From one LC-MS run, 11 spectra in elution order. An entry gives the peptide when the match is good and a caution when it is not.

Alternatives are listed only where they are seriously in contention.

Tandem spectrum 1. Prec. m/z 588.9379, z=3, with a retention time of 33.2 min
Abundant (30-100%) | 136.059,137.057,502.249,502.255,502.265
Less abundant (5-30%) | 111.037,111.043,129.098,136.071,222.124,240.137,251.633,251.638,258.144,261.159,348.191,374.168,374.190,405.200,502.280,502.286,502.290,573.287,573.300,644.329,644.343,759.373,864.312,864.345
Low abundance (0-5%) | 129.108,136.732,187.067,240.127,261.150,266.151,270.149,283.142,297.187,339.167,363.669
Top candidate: EKPATS[Phospho]PSGADAAPGSGGK
Reliability: medium, 65%
Close rivals: EKPAT[Phospho]SPSGADAAPGSGGK (very low, 15%); EKPATSPS[Phospho]GADAAPGSGGK (very low, 5%)
Protein match: FACT complex subunit SSRP1 (CHLRE_01g029450v5, A0A2K3E6M5)
Annotation, taking the likeliest candidate:
240.137  b2-H2O
251.633  y6^2
258.144  b2
261.159  y3
270.149  internal-PAT
348.191  y4
502.265  y6
573.300  y7
644.343  y8
759.373  y9

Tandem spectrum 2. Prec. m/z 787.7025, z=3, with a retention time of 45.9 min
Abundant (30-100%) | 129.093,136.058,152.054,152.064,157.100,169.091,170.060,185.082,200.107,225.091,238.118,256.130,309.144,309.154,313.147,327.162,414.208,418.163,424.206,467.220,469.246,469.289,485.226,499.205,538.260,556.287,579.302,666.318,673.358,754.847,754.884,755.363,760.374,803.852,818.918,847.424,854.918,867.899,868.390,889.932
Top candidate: SPAGTAAAGAPASSPEPSMRPGT[Phospho]GR
Reliability: low, 60%
Close rivals: SPAGTAAAGAPASS[Phospho]PEPSMRPGTGR (very low, 15%); SPAGTAAAGAPASSPEPS[Phospho]MRPGTGR (very low, 10%); other (very low, 15%)
Protein match: EF-hand domain-containing protein (CHLRE_03g197500v5, A0A2K3DYQ5)
Annotation, taking the likeliest candidate:
157.100  a2
238.118  b3-H2O
256.130  b3
313.147  b4
327.162  internal-PAGT
467.220  b6-H2O
469.246  y5-H3PO4
485.226  b6
538.260  b7-H2O
666.318  b9-H2O
755.363  b10
803.852  y15^2
867.899  y17^2
889.932  y19-H3PO4^2

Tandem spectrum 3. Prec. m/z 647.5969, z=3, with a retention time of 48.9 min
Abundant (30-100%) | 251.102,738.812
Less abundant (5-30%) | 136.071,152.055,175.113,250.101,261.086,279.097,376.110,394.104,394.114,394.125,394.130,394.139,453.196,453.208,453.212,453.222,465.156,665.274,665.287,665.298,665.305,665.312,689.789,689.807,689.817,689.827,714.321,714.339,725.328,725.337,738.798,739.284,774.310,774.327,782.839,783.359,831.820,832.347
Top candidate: DYDAPYNGRGS[Phospho]PDYDR
Reliability: fairly high, 90%
Chemical formula: C79H110N23O33P
Theoretical neutral mass: 1939.7374 Da
Mass error: +16.2 ppm
Protein match: SERRATE/Ars2 C-terminal domain-containing protein (CHLRE_13g575900v5, A0A2K3D001)
Annotation:
251.102  a2
261.086  b2-H2O
279.097  b2
376.110  b3-H2O
394.125  b3
453.208  y3
465.156  b4
665.287  y5
689.807  y12-H3PO4^2
725.328  y13-H3PO4^2
738.798  y12^2
774.310  y13^2
782.839  y14-H3PO4^2
831.820  y14^2

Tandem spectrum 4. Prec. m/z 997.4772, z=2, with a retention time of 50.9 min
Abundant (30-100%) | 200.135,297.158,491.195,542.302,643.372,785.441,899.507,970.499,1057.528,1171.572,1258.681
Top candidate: NLS[Phospho]NGGLSNSAGGAATGPAAAR
Reliability: low, 60%
Close rivals: NLSNGGLS[Phospho]NSAGGAATGPAAAR (very low, 25%)
Protein match: Uncharacterized protein (CHLRE_17g703750v5, A0A2K3CP38)
Annotation, taking the likeliest candidate:
200.135  a2
297.158  b3-H3PO4
542.302  y6
970.499  y12
1057.528  y13
1171.572  y14

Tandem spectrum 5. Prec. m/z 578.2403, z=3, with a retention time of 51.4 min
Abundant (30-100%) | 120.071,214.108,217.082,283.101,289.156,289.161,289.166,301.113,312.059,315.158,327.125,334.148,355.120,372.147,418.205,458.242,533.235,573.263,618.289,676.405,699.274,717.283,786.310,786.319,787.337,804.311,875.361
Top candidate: ANDAFVAAASS[Phospho]DDEGGR
Reliability: fairly high, 90%
Close rivals: ANDAFVAAAS[Phospho]SDDEGGR (very low, 10%)
Chemical formula: C66H102N21O32P
Theoretical neutral mass: 1731.6737 Da
Mass error: +14.6 ppm
Protein match: Histone deacetylase complex subunit SAP30 Sin3 binding domain-containing protein (CHLRE_01g051450v5, A8HNG7)
Annotation, taking the likeliest candidate:
283.101  b3-H2O
289.161  y3
301.113  b3
355.120  b4-NH3
372.147  b4
418.205  y4
533.235  y5
618.289  b6
717.283  y7-H3PO4
804.311  y8-H3PO4
875.361  y9-H3PO4

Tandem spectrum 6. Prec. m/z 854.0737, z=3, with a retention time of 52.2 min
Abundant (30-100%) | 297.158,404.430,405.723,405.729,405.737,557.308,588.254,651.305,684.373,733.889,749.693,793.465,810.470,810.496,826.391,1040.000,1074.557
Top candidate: AAT[Phospho]APSGSENGAVAIEEDPRPTSPR
Reliability: very low, 30%
Close rivals: AATAPS[Phospho]GSENGAVAIEEDPRPTSPR (very low, 15%); AATAPSGS[Phospho]ENGAVAIEEDPRPTSPR (very low, 10%); other (low, 45%)
Annotation, taking the likeliest candidate:
297.158  b4-H3PO4
405.729  y7^2
557.308  y5
733.889  y13^2
810.470  y7

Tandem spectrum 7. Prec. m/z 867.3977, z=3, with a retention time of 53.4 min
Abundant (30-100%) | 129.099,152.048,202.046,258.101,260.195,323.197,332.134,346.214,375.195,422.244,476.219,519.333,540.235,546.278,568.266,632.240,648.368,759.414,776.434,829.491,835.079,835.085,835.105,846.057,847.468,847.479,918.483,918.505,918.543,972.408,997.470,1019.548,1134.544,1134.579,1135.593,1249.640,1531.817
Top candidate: AM[Oxidation]EM[Oxidation]HPDKVS[Phospho]IDDTAAQESATLK
Reliability: fairly high, 90%
Chemical formula: C103H171N28O44PS2
Theoretical neutral mass: 2599.1183 Da
Mass error: +20.4 ppm
Protein match: J domain-containing protein (CHLRE_02g110250v5, A0A2K3E2V5)
Annotation:
260.195  y2
648.368  y6
759.414  y7-NH3
776.434  y7
846.057  parent-CH4SO^3
847.468  y8
918.483  y9
972.408  b8
1019.548  y10
1134.579  y11
1135.593  y11+i

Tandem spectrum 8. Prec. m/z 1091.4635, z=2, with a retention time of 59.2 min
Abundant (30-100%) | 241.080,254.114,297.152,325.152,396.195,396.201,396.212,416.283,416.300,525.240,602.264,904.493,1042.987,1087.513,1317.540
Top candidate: [Gln->pyro-Glu]-QAAAAEELDDS[Phospho]DNEEDKLR
Reliability: fairly high, 90%
Chemical formula: C84H133N24O42P
Theoretical neutral mass: 2180.8747 Da
Mass error: +17.3 ppm
Protein match: PHD-type domain-containing protein (CHLRE_16g694208v5, A0A2K3CSE1)
Annotation:
254.114  b3
325.152  b4
396.195  b5
416.300  y3
525.240  b6
1087.513  y9-H3PO4
1317.540  y11-H3PO4

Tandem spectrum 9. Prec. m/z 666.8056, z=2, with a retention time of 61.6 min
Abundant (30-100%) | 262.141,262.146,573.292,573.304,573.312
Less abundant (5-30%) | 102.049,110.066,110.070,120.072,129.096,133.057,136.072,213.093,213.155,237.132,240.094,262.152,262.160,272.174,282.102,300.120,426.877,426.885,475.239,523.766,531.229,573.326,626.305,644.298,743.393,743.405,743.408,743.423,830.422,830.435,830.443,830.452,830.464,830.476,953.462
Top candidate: STS[Phospho]FSGLPVDSR
Reliability: low, 55%
Close rivals: S[Phospho]TSFSGLPVDSR (very low, 20%); ST[Phospho]SFSGLPVDSR (very low, 10%)
Protein match: Alpha-1,3-glucosyltransferase (CHLRE_09g414250v5, A0A2K3DFW7)
Annotation, taking the likeliest candidate:
262.152  y2
523.766  y10-H3PO4^2
573.304  y5
743.405  y7
830.435  y8

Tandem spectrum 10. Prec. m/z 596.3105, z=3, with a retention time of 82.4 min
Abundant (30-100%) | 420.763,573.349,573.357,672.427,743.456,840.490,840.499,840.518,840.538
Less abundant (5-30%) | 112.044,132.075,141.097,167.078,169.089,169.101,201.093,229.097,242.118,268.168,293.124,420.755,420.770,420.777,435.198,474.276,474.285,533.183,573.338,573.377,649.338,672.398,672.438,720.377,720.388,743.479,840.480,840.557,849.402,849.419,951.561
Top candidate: AAS[Phospho]PGSPVAEPAVVLWR
Reliability: low, 50%
Close rivals: AASPGS[Phospho]PVAEPAVVLWR (low, 40%)
Protein match: DNA-directed RNA polymerase III subunit RPC3 (CHLRE_16g673900v5, A0A2K3CVJ2)
Annotation, taking the likeliest candidate:
268.168  internal-PVA
420.755  y7^2
474.285  y3
533.183  b6-H2O
573.349  y4
649.338  b8-H3PO4
672.427  y5
720.377  b9-H3PO4
743.456  y6
840.518  y7
849.402  b10-H3PO4
849.419  y16-H2O^2

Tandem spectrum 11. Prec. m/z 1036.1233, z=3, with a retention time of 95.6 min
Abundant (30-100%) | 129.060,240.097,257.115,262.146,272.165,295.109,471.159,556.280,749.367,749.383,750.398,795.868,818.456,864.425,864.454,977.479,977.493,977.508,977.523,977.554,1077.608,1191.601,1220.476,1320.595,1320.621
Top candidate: SGAS[Phospho]TDADM[Oxidation]FAS[Phospho]KDLIEDVLDTSELGSR
Reliability: very low, 15%
Close rivals: S[Phospho]GASTDADM[Oxidation]FAS[Phospho]KDLIEDVLDTSELGSR (very low, 10%); S[Phospho]GAS[Phospho]TDADM[Oxidation]FASKDLIEDVLDTSELGSR (very low, 10%); SGAST[Phospho]DADM[Oxidation]FAS[Phospho]KDLIEDVLDTSELGSR (very low, 5%); other (low, 60%)
Annotation, taking the likeliest candidate:
262.146  y2
749.383  y7
977.493  y9
1191.601  y11
1320.621  y12

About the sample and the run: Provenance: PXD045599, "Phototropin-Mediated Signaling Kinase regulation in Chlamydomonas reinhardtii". Sample origin: Chlamydomonas reinhardtii. Proteins were subjected to digestion with trypsin. The measurements were made on TripleTOF 5600.